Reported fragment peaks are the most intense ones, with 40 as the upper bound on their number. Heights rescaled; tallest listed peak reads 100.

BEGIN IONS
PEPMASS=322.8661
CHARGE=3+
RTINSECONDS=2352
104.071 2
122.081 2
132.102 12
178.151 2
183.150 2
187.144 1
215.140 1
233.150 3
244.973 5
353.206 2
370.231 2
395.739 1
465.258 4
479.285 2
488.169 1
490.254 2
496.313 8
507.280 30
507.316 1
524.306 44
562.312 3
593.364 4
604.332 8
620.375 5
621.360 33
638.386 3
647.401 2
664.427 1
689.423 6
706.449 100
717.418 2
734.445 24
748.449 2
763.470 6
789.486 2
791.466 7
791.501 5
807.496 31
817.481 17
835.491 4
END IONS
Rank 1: RRGPGPLTL (prob. 99%)
PTMs: none | Calculated mass: 965.5770 Da | Precursor error: -0.6 ppm | Share of listed intensity explained: 83% | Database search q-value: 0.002 | Species: Homo sapiens | Observed mass: 965.576 Da
Peak labels: 706.449 [a7], 524.306 [b5], 621.360 [b6], 807.496 [a8], 507.280 [b5-NH3], 734.445 [b7], 817.481 [b8-H2O], 132.102 [y1], 496.313 [a5], 604.332 [b6-NH3], 593.364 [a6], 835.491 [b8], 233.150 [y2], 353.206 [b3-NH3], 370.231 [b3], 717.418 [b7-NH3], 215.140 [y2-H2O]

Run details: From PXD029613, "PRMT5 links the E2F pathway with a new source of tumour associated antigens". Taxon: Homo sapiens. Immunopeptidomics of HLA class I peptides from HCT116 colon cancer cells treated with the PRMT5 inhibitor T1-44 or DMSO vehicle. The aim is to find retained-intron-derived peptides presented on MHC class I after PRMT5 inhibition. Conditions of this sample: strain: HCT116; material: colon cancer cells. Note that the peptides were measured with no protease digestion. MS/MS acquired on Orbitrap Fusion Lumos.